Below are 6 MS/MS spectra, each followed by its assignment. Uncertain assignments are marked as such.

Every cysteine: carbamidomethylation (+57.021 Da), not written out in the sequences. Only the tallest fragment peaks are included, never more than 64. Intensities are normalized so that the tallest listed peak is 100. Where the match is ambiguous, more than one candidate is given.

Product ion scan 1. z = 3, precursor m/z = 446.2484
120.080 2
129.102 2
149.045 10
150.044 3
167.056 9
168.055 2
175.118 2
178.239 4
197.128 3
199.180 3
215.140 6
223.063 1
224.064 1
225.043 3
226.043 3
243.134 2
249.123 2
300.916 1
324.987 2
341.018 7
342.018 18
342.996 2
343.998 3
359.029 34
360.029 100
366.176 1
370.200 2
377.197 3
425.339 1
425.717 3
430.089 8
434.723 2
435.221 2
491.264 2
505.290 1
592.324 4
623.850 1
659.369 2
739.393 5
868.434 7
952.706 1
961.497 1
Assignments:
175.118,y1 +R
377.197,y3 +MA
505.290,y4 +K
592.324,y5 +S
739.393,y6 +F
370.200,y6(2+)
868.434,y7 +E
434.723,y7(2+)
491.264,y8(2+) +I
243.134,b2 +EL
425.717,y7-H2O(2+)
215.140,a2
120.080,Imm-F
435.221,y7(2+) M+1
Leading candidate: ELIIEFSKMAR
Estimated confidence: firm, 99%
Next best: none in contention
PTMs: none | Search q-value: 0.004 | Order taken from the database: E1-L2, M9-A10

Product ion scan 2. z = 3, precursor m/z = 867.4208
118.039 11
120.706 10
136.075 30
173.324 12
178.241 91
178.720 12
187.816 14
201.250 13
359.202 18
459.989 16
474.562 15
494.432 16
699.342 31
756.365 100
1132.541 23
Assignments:
359.202,y3 +PSR
699.342,y6 +PEN
756.365,y7 +G
1132.541,y10 +YNV
136.075,Imm-Y
Leading candidate: LYQAM[Oxidation]QPVYTSGIYNVGPENPSR
Estimated confidence: tentative, 60%
Next best: none in contention

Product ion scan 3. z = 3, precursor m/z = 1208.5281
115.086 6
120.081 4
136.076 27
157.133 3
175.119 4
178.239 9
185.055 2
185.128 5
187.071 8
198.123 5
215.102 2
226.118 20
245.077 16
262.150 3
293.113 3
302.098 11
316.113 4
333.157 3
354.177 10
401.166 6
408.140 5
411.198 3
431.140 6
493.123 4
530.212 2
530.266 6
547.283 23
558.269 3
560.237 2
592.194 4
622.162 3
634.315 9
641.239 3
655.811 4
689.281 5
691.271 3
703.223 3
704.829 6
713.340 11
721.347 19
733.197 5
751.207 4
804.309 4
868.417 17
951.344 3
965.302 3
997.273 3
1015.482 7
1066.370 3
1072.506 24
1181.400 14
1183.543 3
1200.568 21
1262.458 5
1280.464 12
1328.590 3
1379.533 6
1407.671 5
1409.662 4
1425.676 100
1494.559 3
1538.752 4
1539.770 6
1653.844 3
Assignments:
175.119,y1 +R
262.150,y2 +S
547.283,y5 +PST
634.315,y6 +S
721.347,y7 +S
868.417,y8 +F
1015.482,y9 +F
1072.506,y10 +G
1200.568,y11 +Q
1425.676,y13 +PQ
713.340,y13(2+)
1538.752,y14 +I
185.128,b2 +AL
560.237,b5 +MDE
689.281,b6 +E
804.309,b7 +D
951.344,b8 +M[Oxidation]
1066.370,b9 +D
1181.400,b10 +D
1280.464,b11 +V
1379.533,b12 +V
1494.559,b13 +D
1183.543,y11-NH3
655.811,y12-H2O(2+)
1407.671,y13-H2O
704.829,y13-NH3(2+)
1262.458,b11-H2O
157.133,a2
187.071,int DA
198.123,int PQ-CO
215.102,int DV
226.118,int PQ
245.077,int DE
293.113,int EY
302.098,int DAD
316.113,int ADE
333.157,int QGF
354.177,int PQQ
401.166,int VDAD
408.140,int DEY
411.198,int PQQG
431.140,int DADE
493.123,int DM[Oxidation]DD
558.269,int PQQGF
120.081,Imm-F
136.076,Imm-Y
Leading candidate: ALMDEEDM[Oxidation]DDVVDADEYLIPQQGFFSSPSTSR
Estimated confidence: firm, 99%
Next best: none in contention
PTMs: oxidation on M8 | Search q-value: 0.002 | Order taken from the database: A1-L2, M3-E5, A14-L18, P20-Q21, P28-T30

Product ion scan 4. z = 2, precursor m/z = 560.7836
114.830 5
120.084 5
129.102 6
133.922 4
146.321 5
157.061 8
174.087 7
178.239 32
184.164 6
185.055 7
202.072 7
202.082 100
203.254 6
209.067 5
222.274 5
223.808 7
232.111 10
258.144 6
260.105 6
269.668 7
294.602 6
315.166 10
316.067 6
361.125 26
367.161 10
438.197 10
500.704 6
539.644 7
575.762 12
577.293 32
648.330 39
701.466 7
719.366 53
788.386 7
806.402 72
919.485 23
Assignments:
719.366,y6
806.402,y7 +S
258.144,b2 +KE
315.166,b3 +G
788.386,y7-H2O
Leading candidate: KEGSSEISQR
Estimated confidence: good, 85%
Next best: none in contention
PTMs: none | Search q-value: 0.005 | Order taken from the database: K1-E2, S5-R10

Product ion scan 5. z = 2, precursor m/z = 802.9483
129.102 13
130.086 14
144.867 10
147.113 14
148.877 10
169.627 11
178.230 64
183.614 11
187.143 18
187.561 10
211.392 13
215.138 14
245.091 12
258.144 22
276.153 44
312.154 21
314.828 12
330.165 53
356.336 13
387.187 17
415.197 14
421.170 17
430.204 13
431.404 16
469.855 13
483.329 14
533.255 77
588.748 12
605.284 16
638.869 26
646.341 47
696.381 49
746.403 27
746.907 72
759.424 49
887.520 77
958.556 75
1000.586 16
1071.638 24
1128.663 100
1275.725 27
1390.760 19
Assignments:
147.113,y1 +K
276.153,y2 +E
533.255,y5 +GAE
646.341,y6 +L
759.424,y7 +L
887.520,y8 +K
958.556,y9 +A
1071.638,y10 +L
1128.663,y11 +G
1275.725,y12 +F
1390.760,y13 +D
746.403,y14(2+) +T
215.138,b2 +IT
330.165,b3 +D
129.102,y1-H2O
130.086,y1-NH3
258.144,y2-H2O
387.187,y3-H2O
312.154,b3-H2O
187.143,a2
421.170,int TDFG
Leading candidate: ITDFGLAKLLGAEEK
Estimated confidence: firm, 99%
Next best: none in contention
PTMs: none | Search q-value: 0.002 | Order taken from the database: G11-E13

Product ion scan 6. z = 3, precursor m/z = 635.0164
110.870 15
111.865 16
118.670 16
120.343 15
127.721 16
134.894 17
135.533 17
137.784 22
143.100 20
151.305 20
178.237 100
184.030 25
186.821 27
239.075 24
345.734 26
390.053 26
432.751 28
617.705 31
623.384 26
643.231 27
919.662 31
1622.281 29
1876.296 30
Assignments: no ion series assigned
Leading candidate: no reliable match

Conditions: Taxon: Homo sapiens. EGFR immunoprecipitation, SDS-PAGE, excision of ~170 kDa band, reduction/alkylation, in-gel trypsin digestion; C18 nano-LC on Orbitrap Fusion Lumos, DDA top-10 HCD with HexNAc oxonium ion (m/z 204.087) product-ion-triggered HCD/CID scans. For digestion, trypsin was used. Fragment ions were generated by HCD.